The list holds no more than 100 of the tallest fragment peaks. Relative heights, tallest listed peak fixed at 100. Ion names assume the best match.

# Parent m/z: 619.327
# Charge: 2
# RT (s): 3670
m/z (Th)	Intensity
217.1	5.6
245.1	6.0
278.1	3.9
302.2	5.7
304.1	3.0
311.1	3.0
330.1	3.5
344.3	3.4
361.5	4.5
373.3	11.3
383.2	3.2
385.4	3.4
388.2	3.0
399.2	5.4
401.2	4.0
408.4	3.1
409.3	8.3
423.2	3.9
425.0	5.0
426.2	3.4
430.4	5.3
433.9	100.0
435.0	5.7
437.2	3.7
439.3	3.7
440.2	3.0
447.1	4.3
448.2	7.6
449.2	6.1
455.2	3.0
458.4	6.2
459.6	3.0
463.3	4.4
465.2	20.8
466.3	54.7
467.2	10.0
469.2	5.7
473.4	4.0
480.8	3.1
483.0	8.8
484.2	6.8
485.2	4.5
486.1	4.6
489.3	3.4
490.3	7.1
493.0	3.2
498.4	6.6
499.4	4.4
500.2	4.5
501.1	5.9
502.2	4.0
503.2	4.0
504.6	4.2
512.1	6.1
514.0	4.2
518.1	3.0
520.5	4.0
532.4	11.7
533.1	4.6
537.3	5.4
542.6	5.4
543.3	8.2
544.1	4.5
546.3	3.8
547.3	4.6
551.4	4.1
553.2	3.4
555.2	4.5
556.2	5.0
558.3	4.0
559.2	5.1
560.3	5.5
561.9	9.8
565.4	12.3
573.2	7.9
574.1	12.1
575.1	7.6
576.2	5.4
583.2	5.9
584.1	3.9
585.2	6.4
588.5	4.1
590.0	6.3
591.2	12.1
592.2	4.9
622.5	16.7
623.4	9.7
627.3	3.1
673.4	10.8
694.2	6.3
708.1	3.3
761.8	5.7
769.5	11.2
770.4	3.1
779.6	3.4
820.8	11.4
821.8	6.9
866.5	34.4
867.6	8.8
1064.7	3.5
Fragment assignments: {"y3": 409.3, "y4": 466.3, "y5": 565.4, "y6": 622.5, "y7": 769.5, "y8": 866.5, "y8++": 433.9, "b4": 469.2, "b6": 673.4, "b10++": 532.4, "a3": 344.3, "y4 isotope": 467.2, "y7 isotope": 770.4, "y8 isotope": 867.6}
Candidates:
1) [Gln->pyro-Glu]-QFIPFGVGPHR (confidence 99%)
Modifications: cyclisation to pyroglutamate on the N-terminus | Elemental formula: C60H84N16O13 | Share of listed intensity explained: 39% | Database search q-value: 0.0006 | Protein's organism: Trypanosoma cruzi | Neutral mass: 1236.639 Da | Order taken from the database: Q1-I3, P9-H10

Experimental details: organism=Trypanosoma cruzi Dm28c. The sample: strain: Dm28c; genotype: wild type. Cleaved with trypsin. Spectrometer: LTQ Orbitrap XL ETD. Fragment masses are of low resolution, good to about 0.5 m/z.